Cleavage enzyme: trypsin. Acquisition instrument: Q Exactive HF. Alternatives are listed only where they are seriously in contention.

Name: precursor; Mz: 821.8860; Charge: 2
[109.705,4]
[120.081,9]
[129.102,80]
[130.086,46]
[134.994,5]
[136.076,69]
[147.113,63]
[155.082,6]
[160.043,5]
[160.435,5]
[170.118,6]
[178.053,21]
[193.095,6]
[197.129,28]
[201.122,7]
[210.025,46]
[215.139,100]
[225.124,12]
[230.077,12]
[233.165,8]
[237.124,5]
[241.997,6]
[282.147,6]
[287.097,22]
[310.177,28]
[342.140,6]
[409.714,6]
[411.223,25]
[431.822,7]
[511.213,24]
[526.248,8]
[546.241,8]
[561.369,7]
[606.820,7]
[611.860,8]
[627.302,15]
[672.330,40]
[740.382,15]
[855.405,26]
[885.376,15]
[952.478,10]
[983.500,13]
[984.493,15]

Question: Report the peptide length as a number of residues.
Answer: Residue count: 15.

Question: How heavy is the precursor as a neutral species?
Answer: It is 1641.757 Da, since (m/z − 1.00728) × 2 gives that value.

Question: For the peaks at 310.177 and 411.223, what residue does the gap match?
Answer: The gap is 101.046, which matches threonine (T), residue mass 101.048.

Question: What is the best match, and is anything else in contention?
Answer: {"EIGGDGMKDITDTYK": "99%"}

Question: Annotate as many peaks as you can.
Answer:
- y1, 147.113
- y2, 310.177
- y3, 411.223
- y4, 526.248
- y5, 627.302
- y6, 740.382
- y7, 855.405
- y8, 983.500
- y1-H2O, 129.102
- y1-NH3, 130.086
- b2-H2O, 225.124
- b3-H2O, 282.147
- b6-H2O, 511.213
- b9-H2O, 885.376
- a2, 215.139
- GGD internal, 230.077
- GGDG internal, 287.097
- imm Y, 136.076

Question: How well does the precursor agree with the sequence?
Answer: +1.1 ppm, based on a calculated m/z of 821.8851.